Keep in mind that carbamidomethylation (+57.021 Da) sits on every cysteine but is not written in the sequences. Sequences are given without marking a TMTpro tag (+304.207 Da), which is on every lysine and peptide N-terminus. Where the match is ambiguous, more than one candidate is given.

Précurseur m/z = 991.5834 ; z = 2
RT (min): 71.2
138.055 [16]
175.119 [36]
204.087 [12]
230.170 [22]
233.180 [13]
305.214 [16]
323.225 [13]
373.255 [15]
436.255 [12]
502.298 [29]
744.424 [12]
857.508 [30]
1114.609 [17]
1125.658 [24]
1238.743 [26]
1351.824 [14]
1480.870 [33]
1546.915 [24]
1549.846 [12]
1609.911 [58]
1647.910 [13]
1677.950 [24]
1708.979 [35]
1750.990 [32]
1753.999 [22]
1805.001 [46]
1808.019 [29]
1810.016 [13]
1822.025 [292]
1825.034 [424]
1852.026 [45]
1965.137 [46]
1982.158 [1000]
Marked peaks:
175.119  y1 +R
373.255  y3 +VV
502.298  y4 +E
744.424  y6 +LE
857.508  y7 +I
1114.609  y9 +QE
1546.915  y10 +K
436.255  b1 +M
1125.658  b4 +KQE
1238.743  b5 +I
1351.824  b6 +L
1480.870  b7 +E
1609.911  b8 +E
1708.979  b9 +V
1982.158  prec
305.214  cleaved tag
Best match: MKQEILEEVVR (99%)
Modified residues: only the fixed ones; Chemical formula: C75[13C]14H154N18[15N]4O25S; Theoretical neutral mass: 1981.1527 Da; Precursor mass error: -0.2 ppm; Neutral mass: 1981.152 Da; Residues the ladder does not order: Q3-E4

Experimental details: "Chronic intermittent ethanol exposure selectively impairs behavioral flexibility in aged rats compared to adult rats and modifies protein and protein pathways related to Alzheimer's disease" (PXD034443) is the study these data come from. Species sampled: Rattus norvegicus. Recorded for this sample: material: hippocampus; time: aged (70 weeks old at start); tmt mix: ethanol gavage and water gavage rats; fraction: 17. The digestion used trypsin. Mass spectrometer used: Q Exactive HF.